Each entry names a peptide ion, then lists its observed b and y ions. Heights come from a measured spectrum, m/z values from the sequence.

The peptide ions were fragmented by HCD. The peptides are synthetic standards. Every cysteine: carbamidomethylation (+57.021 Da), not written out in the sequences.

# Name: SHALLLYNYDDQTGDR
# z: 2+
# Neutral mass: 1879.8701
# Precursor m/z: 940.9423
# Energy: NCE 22
#m/z	intensity [%]	ion
175.119	30	y1+
225.098	44	b2+
296.135	39	b3+
409.219	35	b4+
522.303	100	b5+
635.388	67	b6+
798.451	30	b7+
806.328	30	y7+
1083.434	83	y9+
1246.497	93	y10+
1359.581	50	y11+
1472.665	61	y12+

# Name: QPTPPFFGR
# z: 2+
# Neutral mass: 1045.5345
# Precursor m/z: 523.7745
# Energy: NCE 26
#m/z	intensity [%]	ion
175.119	2	y1+
226.119	2	b2+
232.140	14	y2+
312.169	6	y5++
327.166	2	b3+
360.695	100	y6++
379.209	18	y3+
411.219	13	y7++
459.745	1	y8++
526.277	8	y4+
623.330	43	y5+
720.383	33	y6+
821.430	26	y7+
918.483	1	y8+

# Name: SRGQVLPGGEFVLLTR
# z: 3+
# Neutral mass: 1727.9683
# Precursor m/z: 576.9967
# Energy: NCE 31
#m/z	intensity [%]	ion
175.119	14	y1+
264.648	4	b5++
276.167	12	y2+
389.251	18	y3+
429.220	22	b4+
502.335	49	y4+
528.289	94	b5+
544.809	60	y10++
601.403	40	y5+
641.373	98	b6+
748.472	41	y6+
852.469	4	b9+
877.514	4	y7+
934.536	17	y8+
981.511	29	b10+
991.557	51	y9+
1088.610	100	y10+
1128.580	6	b11+

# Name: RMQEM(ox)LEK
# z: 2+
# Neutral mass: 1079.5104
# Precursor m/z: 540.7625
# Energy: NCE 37
#m/z	intensity [%]	ion
147.113	100	y1+
273.129	8	b4++
276.155	36	y2+
389.239	7	y3+
416.207	9	b3+
545.250	41	b4+
692.285	60	b5+
805.370	32	b6+
934.412	20	b7+

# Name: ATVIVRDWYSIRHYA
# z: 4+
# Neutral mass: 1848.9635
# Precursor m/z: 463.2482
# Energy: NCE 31
#m/z	intensity [%]	ion
173.092	29	b2+
253.118	25	y2+
373.701	6	y6++
390.177	6	y3+
455.233	5	y7++
489.249	15	y11+++
526.944	56	y12+++
546.278	7	y4+
548.272	8	y8++
559.967	78	y13+++
593.649	25	y14+++
659.362	14	y5+
683.836	5	y10++
733.370	74	y11++
746.394	38	y6+
789.912	100	y12++
839.447	8	y13++
909.458	6	y7+

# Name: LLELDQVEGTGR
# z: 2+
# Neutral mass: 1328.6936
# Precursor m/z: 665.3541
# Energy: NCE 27
#m/z	intensity [%]	ion
175.119	3	y1+
227.175	84	b2+
232.140	12	y2+
333.188	5	y3+
356.218	63	b3+
373.693	1	y7++
390.210	42	y4+
469.302	9	b4+
487.749	4	y9++
519.252	60	y5+
552.270	9	y10++
584.329	10	b5+
608.812	8	y11++
618.321	40	y6+
712.388	6	b6+
746.379	39	y7+
811.456	7	b7+
861.406	92	y8+
940.499	4	b8+
974.490	72	y9+
1103.533	100	y10+
1216.617	7	y11+

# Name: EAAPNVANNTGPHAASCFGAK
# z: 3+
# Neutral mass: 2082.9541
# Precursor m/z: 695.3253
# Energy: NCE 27
#m/z	intensity [%]	ion
201.087	53	b2+
272.124	26	b3+
369.177	2	b4+
858.400	27	y17++
905.402	4	b18++
906.926	100	y18++
933.913	4	b19++
942.445	29	y19++

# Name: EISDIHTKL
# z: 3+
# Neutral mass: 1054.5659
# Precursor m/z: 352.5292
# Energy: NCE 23
#m/z	intensity [%]	ion
132.102	11	y1+
243.134	2	b2+
249.655	4	y4++
260.197	2	y2+
306.197	18	y5++
361.245	7	y3+
363.711	13	y6++
407.227	100	y7++
462.743	2	b8++
463.769	3	y8++
498.303	12	y4+
611.388	5	y5+
726.414	1	y6+
813.446	2	y7+

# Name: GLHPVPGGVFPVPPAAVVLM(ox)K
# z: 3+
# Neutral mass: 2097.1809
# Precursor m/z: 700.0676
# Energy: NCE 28
#m/z	intensity [%]	ion
147.113	3	y1+
171.113	2	b2+
294.148	1	y2+
308.172	2	b3+
358.198	1	b8++
407.232	1	y3+
407.732	4	b9++
422.752	3	y8++
471.278	100	y9++
481.266	8	b10++
504.293	6	b5+
529.793	16	b11++
569.339	3	y11++
579.327	4	b12++
642.873	4	y12++
676.380	2	b14++
715.389	4	b8+
814.457	24	b9+
844.496	6	y8+
941.549	42	y9+
961.525	32	b10+
1040.617	3	y10+
1137.670	8	y11+
1157.647	18	b12+

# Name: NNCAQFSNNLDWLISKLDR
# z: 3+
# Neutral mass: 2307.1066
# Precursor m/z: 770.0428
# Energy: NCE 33
#m/z	intensity [%]	ion
175.119	56	y1+
229.093	58	b2+
290.146	16	y2+
309.682	6	y5++
366.224	7	y6++
389.124	41	b3+
403.230	30	y3+
460.161	12	b4+
515.806	12	y8++
531.325	20	y4+
588.219	7	b5+
618.357	100	y5+
629.861	5	y10++
686.883	10	y11++
731.441	81	y6+
743.904	21	y12++
787.420	54	y13++
844.525	64	y7+
860.954	70	y14++
924.984	30	y15++
960.502	27	y16++
1030.604	74	y8+
1040.518	17	y17++
1145.631	73	y9+
1258.715	19	y10+
1372.758	13	y11+
1486.801	8	y12+
1573.833	14	y13+
1720.902	6	y14+

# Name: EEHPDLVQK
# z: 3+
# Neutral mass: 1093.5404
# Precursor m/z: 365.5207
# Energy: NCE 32
#m/z	intensity [%]	ion
147.113	80	y1+
187.624	13	y3++
244.166	2	y4++
275.171	75	y2+
304.619	2	b5++
350.205	18	y6++
374.240	100	y3+
396.151	24	b3+
418.735	5	y7++
487.324	23	y4+
602.351	23	y5+
608.231	14	b5+
699.404	30	y6+
721.315	10	b6+

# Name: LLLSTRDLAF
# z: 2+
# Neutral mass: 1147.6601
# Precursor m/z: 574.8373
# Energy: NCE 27
#m/z	intensity [%]	ion
166.086	24	y1+
227.175	53	b2+
237.123	11	y2+
340.259	5	b3+
350.207	1	y3+
400.237	2	b7++
427.292	1	b4+
456.779	2	b8++
461.753	6	y8++
492.298	2	b9++
518.295	1	y9++
621.336	3	y5+
684.440	2	b6+
722.383	10	y6+
799.467	6	b7+
809.415	50	y7+
912.551	15	b8+
922.499	100	y8+
983.588	18	b9+
1035.583	9	y9+

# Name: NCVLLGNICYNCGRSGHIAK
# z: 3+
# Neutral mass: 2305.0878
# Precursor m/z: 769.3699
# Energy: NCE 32
#m/z	intensity [%]	ion
147.113	6	y1+
218.150	15	y2+
275.081	100	b2+
331.234	12	y3+
374.149	80	b3+
468.293	3	y4+
487.233	19	b4+
525.314	3	y5+
550.275	2	y10++
600.317	3	b5+
612.346	3	y6+
631.807	3	y11++
711.822	18	y12++
768.364	14	y13++
853.896	84	y15++
910.438	65	y16++
966.980	56	y17++
985.500	9	y9+
1016.514	24	y18++
1099.542	14	y10+
1262.606	15	y11+
1422.636	22	y12+
1535.721	3	y13+
1706.785	2	y15+

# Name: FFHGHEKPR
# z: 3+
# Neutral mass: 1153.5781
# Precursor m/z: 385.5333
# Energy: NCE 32
#m/z	intensity [%]	ion
136.589	1	y2++
175.119	22	y1+
265.158	1	y4++
272.172	52	y2+
295.144	6	b2+
313.645	4	b5++
333.688	22	y5++
362.198	42	y6++
400.267	36	y3+
430.728	100	y7++
432.203	3	b3+
489.224	2	b4+
504.262	21	y8++
529.309	44	y4+
626.283	2	b5+
666.368	40	y5+
723.390	88	y6+
755.326	1	b6+
860.449	1	y7+